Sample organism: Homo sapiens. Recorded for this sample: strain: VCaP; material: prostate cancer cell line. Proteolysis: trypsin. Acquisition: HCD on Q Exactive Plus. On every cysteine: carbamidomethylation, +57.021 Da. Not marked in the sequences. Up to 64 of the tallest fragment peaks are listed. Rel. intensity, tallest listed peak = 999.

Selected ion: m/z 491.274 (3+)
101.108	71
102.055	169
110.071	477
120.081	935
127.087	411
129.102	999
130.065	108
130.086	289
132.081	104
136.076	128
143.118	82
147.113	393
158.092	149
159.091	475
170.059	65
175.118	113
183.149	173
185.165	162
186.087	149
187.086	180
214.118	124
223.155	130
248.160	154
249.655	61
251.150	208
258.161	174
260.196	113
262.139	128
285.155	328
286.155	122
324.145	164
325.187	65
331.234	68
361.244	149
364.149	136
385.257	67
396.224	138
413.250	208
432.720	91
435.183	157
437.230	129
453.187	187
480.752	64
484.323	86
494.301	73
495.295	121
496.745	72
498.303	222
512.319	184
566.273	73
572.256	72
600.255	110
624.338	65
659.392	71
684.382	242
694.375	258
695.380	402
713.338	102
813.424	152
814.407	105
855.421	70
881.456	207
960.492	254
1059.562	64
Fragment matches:
* 147.113 = y1 +K
* 248.160 = y2 +T
* 361.244 = y3 +I
* 498.303 = y4 +H
* 249.655 = y4^2
* 684.382 = y5 +W
* 813.424 = y6 +E
* 960.492 = y7 +F
* 480.752 = y7^2
* 1059.562 = y8 +V
* 413.250 = b4
* 512.319 = b5 +V
* 659.392 = b6 +F
* 129.102 = y1-H2O
* 130.086 = y1-NH3
* 325.187 = b3-NH3
* 396.224 = b4-NH3
* 495.295 = b5-NH3
* 101.108 = a1
* 385.257 = a4
* 484.323 = a5
* 158.092 = internal NA-CO
* 186.087 = internal NA
* 214.118 = internal VN
* 223.155 = internal HI-CO
* 251.150 = internal HI
* 285.155 = internal VNA
* 324.145 = internal WH
* 437.230 = internal WHI
* 453.187 = internal EWH
* 566.273 = internal EWHI
* 600.255 = internal FEWH
* 102.055 = E immonium
* 110.071 = H immonium
* 120.081 = F immonium
* 159.091 = W immonium
Best match: KVNAVFEWHITK [99%]
Chemical formula: C70H106N18O17; Intensity explained: 67%; Cleavages seen: 8 of 11; Protein: Peroxisomal multifunctional enzyme type 2 (HSD17B4, P51659); Protein positions: 645-656